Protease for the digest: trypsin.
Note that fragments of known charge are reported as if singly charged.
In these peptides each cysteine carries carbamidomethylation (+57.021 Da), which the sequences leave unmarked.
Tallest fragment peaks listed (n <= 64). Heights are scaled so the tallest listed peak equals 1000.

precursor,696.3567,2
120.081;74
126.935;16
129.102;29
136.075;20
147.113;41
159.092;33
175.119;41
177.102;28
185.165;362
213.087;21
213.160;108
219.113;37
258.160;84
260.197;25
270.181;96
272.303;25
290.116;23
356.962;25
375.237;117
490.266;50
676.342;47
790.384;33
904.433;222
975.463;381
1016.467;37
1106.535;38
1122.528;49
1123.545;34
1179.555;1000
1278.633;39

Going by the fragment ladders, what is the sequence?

The uncharged mass of the precursor at m/z 696.3567 (2+) is 1390.699 Da.

Starting from water plus a proton (19.018), the y series reads from the C-terminus:
y1 175.119: +156.101 = R
y3 375.237: +200.118 = a gap, perhaps L/I + S, or T + V
y4 490.266: +115.029 = maybe D
y5 676.342: +186.076 = W
y6 790.384: +114.042 = N
y7 904.433: +114.049 = N
y8 975.463: +71.030 = A
y9 1122.528: +147.065 = F
y10 1179.555: +57.027 = G
y11 1278.633: +99.078 = V
How far from the last y ion to MH+? 113.07 = L/I

b ladder from the N-terminus, baseline proton = 1.007:
b2 213.160: +212.153 = a gap, perhaps L/I + V
b3 270.181: +57.021 = G

What the steps support is LVGFANNW<gap 115.029><gap 200.118>R; they leave the rest open. L stands for leucine or isoleucine, which have the same mass.

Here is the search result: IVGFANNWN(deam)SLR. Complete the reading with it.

115.029 = N(deam) (calculated 115.027)
200.118 = SL (calculated 200.116)
Its calculated mass is 1390.699 Da, and the precursor gives 1390.699.

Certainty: 99%
Ions assigned:
120.081: F immonium
159.092: W immonium
175.119: y1+
185.165: a2+
213.160: b2+
219.113: internal FA
270.181: b3+
375.237: y3+
490.266: y4+
676.342: y5+
790.384: y6+
904.433: y7+
975.463: y8+
1122.528: y9+
1179.555: y10+
1278.633: y11+